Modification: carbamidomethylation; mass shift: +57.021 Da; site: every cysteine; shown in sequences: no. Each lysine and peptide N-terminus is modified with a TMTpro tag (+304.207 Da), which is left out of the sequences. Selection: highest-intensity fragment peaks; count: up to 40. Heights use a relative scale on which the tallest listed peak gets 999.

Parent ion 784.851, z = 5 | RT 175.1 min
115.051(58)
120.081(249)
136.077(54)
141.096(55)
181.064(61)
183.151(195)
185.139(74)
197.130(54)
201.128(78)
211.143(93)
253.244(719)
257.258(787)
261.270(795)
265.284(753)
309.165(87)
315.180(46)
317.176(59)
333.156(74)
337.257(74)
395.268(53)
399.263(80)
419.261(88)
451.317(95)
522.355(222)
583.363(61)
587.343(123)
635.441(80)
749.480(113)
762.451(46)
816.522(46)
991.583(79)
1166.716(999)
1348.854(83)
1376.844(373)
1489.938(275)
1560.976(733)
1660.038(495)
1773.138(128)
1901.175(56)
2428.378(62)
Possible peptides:
* NPAFKPILAVIQAGGDNLMQEINQNLAK, probability 0.99
Mods: only the fixed ones
Theoretical neutral mass: 3919.2175 Da
Intensity explained: 51%
Bonds covered: 15 of 27
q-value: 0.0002
From protein: Monofunctional C1-tetrahydrofolate synthase, mitochondrial (Mthfd1l, G3GU10)
Location: 90-117
Neutral mass: 3919.219 Da
Ion assignments:
b5 1166.72
b9 1560.98
b10 1660.04
b7 1376.84
b8 1489.94
imm(F) 120.08
y2 522.36
b11 1773.14
b3 587.34
y4 749.48
y1 451.32
int(PI) 211.14
b1 419.26
a7 1348.85
y3 635.44
y6 991.58
b18 2428.38
int(GG) 115.05
b12 1901.18

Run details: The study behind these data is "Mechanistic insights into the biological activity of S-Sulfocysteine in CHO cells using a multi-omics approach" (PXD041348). The sample analysed here came from Cricetulus griseus. Conditions of this sample: run type: fraction series; strain: CHO-K1 GS; material: cells; extract: tryptic peptides, high pH reversed-phase fraction; fraction: fraction 4. The enzyme used for digestion was trypsin. Acquisition instrument: timsTOF Pro.